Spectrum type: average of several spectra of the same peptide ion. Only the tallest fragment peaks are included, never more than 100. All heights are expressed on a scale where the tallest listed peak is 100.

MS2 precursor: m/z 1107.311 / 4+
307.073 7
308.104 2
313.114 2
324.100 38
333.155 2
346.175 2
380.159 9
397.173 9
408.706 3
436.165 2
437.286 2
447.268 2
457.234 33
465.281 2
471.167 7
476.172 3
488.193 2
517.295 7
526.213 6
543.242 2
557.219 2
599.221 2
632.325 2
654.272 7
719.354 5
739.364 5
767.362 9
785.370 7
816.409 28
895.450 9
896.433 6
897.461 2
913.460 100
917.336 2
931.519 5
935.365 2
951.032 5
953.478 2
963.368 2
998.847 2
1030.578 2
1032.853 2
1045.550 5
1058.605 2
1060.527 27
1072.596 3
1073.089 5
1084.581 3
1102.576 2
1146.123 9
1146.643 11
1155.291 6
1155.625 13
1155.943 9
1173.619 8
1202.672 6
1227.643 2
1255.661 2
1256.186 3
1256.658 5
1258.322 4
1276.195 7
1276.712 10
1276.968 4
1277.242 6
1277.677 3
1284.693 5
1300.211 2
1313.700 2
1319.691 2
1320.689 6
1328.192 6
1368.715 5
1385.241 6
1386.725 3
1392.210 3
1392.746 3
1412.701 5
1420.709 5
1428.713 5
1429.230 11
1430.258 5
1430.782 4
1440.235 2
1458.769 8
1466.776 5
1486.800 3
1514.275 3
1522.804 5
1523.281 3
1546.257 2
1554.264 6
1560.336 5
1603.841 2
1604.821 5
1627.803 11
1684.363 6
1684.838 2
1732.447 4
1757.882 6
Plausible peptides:
1) YC[+57.0215]FQGSGYPFTFGGGTKVEIKRTVAAPSVFIFPPSDEQLK (90%)
Modifications: carbamidomethylation on C2
Chemical formula: C206H305N49O58S
Calculated mass: 4425.2144 Da
Matched intensity: 53%
Order taken from the database: Y1-C2, G5-Y8, P9-A26, P27-V29, E37-K40
Peak identities: 308.104 C[+57.0215]F internal; 324.100 b2; 333.155 FQG internal; 346.175 PFT internal; 397.173 PPSD internal; 408.706 y7 2+; 436.165 C[+57.0215]FQ internal; 457.234 y8 2+; 471.167 b3; 517.295 y4; 526.213 PPSDE internal; 557.219 PSDEQ internal; 599.221 b4; 632.325 y5; 654.272 PPSDEQ internal; 719.354 y6; 816.409 y7; 895.450 y8-H2O; 896.433 y8-NH3; 913.460 y8; 935.365 a8; 963.368 b8; 1060.527 y9; 1155.291 y32 3+; 1155.625 y10-H2O; 1173.619 y10; 1277.677 y23-NH3 2+; 1320.689 y11; 1603.841 y14; 1604.821 y14 13C; 1732.447 y32 2+

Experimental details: The technique used to fragment the peptides was HCD.